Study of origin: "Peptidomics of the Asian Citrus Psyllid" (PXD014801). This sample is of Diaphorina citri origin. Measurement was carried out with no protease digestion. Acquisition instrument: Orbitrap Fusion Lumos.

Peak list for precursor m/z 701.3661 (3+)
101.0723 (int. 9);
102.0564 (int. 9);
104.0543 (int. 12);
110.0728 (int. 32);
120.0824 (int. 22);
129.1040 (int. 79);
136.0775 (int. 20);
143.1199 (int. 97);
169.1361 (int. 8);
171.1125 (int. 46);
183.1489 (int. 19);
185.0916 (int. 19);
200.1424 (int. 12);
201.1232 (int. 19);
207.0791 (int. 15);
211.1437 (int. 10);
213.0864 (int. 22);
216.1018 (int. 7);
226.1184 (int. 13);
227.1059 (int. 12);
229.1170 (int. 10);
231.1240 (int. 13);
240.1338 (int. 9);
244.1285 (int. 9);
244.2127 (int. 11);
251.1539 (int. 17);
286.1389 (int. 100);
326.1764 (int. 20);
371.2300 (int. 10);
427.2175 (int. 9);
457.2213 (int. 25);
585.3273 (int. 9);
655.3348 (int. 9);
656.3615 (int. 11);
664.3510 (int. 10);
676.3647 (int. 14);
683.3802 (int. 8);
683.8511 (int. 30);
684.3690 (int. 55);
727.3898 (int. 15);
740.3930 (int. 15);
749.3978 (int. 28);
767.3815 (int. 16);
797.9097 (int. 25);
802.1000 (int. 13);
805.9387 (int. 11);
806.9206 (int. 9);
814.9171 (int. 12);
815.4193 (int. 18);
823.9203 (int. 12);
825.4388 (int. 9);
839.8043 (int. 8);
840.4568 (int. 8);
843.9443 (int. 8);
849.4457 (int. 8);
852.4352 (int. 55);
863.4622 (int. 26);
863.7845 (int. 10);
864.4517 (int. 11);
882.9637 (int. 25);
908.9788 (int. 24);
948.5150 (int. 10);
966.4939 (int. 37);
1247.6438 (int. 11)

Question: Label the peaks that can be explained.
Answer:
y2 +MG	207.08
y4 +HL	457.22
y4^2	229.12
y7 +AAK	727.39
y15^2	767.38
y16^2 +L	823.92
y17^2 +G	852.44
y18^2 +L	908.98
y19^2 +D	966.49
b2 +GL	171.11
b3 +D	286.14
b7	656.36
b13	1247.64
b19^2	948.52
y16-17^2	815.42
b17-17^2	814.92
b18-18^2	882.96
a2	143.12
internal LS	201.12
internal LGLS	371.23
immonium Q	101.07
immonium M	104.05
immonium H	110.07
immonium F	120.08

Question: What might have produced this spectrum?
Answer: GLDLGLSRGFSGSQAAKHLMG, probability 0.99

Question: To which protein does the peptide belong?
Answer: Neuropeptide DH31 (A0A2U9PG10), residues 75 to 95 (not unique: other genes encoding it, 1).

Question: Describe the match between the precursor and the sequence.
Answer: The deviation from the calculated m/z of 701.3652 is +1.2 ppm.